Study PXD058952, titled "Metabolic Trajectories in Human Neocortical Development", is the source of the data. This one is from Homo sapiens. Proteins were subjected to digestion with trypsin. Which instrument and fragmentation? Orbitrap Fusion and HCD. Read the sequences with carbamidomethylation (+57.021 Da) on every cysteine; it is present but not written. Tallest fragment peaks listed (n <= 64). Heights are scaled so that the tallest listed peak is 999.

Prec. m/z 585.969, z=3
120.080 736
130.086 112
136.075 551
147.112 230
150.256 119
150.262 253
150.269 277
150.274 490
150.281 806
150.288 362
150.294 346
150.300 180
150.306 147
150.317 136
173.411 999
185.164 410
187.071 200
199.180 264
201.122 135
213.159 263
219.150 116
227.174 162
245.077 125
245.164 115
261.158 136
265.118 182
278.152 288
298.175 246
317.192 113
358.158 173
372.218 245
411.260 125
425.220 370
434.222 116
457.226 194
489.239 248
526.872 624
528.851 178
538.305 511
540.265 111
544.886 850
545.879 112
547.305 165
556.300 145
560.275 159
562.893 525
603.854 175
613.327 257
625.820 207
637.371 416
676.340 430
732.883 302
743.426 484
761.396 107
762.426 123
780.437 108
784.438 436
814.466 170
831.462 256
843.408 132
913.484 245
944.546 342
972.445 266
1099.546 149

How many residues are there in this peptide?
15 residues.

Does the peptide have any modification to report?
Negative.

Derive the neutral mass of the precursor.
M = (m/z − 1.00728) × 3 = 1754.885 Da.

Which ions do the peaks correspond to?
147.112 y1 +K; 278.152 y2 +M; 425.220 y3 +F; 538.305 y4 +L; 637.371 y5 +V; 784.438 y6 +F; 913.484 y7 +E; 1099.546 y9 +GE; 213.159 b2 +VL; 457.226 b4 +ED; 556.300 b5 +V; 843.408 b8 +TGE; 972.445 b9 +E; 130.086 y1-NH3; 185.164 a2; 358.158 int. LED; 120.080 imm. F

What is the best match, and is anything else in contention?
VLEDVTGEEFVLFMK (0.99)

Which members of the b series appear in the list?
b2, b4, b5, b8 and b9.

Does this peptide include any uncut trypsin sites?
No missed cleavages.

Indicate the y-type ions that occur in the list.
y1, y2, y3, y4, y5, y6, y7 and y9.

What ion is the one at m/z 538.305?
Peak m/z 538.305 -> y4: the last 4 residues (LFMK), charge 1+.